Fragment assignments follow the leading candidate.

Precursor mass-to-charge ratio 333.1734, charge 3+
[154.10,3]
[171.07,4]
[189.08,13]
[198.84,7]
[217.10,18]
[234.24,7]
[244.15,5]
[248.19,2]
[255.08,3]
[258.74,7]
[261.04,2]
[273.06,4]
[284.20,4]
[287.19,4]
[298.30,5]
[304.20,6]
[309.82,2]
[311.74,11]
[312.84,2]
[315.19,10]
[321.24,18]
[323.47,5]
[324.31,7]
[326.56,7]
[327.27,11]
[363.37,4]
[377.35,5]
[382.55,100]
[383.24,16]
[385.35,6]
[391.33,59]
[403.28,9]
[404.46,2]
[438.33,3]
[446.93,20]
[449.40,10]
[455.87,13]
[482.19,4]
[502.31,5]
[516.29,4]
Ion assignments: 304.20 -> y2 +ER, 403.28 -> y3 +V, 516.29 -> y4 +I, 391.33 -> y6(2+) +QH, 455.87 -> y7(2+) +E, 217.10 -> b2 +SE, 482.19 -> b4 +QH, 446.93 -> y7-H2O(2+), 189.08 -> a2, 404.46 -> y3 13C
Candidate: SEQHIVER [high, 99%]
Modified residues: none; Chemical formula: C41H68N14O15; Matched intensity: 35%; Bonds covered: 5 of 7; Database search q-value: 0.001; Neutral mass: 996.498 Da; Residues the ladder does not order: Q3-H4, E7-R8

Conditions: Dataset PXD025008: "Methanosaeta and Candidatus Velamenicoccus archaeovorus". Sample details: run type: fraction series; organism: Methanosaeta and Candidatus Velamenicoccus archaeovorus (enrichment culture); material: cells; medium: methanogenic medium with limonene as carbon source; fraction: gel slice 10. Peptides were produced with trypsin as the protease. Fragmentation was carried out by CID, with LTQ Orbitrap Velos as the instrument. Fragment m/z values are accurate only to about 0.5.